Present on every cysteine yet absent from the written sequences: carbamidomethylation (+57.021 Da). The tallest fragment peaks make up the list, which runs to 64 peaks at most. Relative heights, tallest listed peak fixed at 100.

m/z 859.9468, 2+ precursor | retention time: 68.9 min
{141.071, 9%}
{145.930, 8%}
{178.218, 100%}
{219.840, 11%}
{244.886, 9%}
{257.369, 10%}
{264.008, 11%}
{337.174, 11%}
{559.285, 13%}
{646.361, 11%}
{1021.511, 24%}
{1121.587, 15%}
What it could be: {"ENLK[GG]VWIYPEGTR": "60%"}
Measured neutral mass: 1717.879 Da
Ion assignments: 559.285 [y5] | 1021.511 [y8]

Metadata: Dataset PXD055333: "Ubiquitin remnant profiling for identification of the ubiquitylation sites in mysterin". The biological source of the sample is Homo sapiens. Peptides were generated by digestion with trypsin. Instrument = Orbitrap Fusion Lumos; fragmentation = HCD.